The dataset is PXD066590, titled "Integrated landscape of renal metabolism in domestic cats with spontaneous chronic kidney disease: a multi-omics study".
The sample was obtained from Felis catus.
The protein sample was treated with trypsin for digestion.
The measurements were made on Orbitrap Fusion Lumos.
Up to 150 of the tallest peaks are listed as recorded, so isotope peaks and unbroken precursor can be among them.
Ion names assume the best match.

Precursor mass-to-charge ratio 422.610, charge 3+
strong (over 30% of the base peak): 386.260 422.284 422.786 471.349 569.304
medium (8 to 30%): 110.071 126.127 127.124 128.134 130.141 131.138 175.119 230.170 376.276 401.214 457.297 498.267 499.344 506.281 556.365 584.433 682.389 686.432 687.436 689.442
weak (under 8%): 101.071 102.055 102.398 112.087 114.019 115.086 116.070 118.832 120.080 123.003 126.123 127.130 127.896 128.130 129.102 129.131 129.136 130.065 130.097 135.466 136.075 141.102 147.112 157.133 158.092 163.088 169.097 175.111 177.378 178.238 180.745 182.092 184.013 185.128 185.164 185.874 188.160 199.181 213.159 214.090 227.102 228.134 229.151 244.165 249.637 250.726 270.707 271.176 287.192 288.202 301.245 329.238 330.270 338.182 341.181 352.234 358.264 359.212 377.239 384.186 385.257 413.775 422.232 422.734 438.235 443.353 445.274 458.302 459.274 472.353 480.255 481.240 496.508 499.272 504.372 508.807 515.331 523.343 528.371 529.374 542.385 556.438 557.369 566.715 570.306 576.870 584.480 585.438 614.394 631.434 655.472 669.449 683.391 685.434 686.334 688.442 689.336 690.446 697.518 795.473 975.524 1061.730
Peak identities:
102.055	imm(E)
112.087	imm(R-NH3)
126.123	reporter
126.127	reporter
127.124	reporter
127.130	reporter
128.130	reporter
128.134	reporter
129.131	reporter
129.136	reporter
130.141	reporter
131.138	reporter
158.092	y1-NH3
175.119	y1
228.134	y6³⁺
230.170	intact tag
249.637	y4²⁺
384.186	y3-NH3
401.214	y3
443.353	a2
471.349	b2
472.353	b2 iso1
480.255	y4-H2O
481.240	y4-NH3
498.267	y4
499.272	y4 iso1
556.438	a3
569.304	y5
570.306	y5 iso1
576.870	y8²⁺
584.433	b3
585.438	b3 iso1
655.472	internal K(+229.16)IIA
682.389	y6
683.391	y6 iso1
697.518	b4
795.473	y7
ID: IK(+229.16)IIAPPER
Confidence: 99%
Runners-up: none
Formula: C56[13C]4H105N14[15N]O14
Order not fixed by the main ion series: P7-E8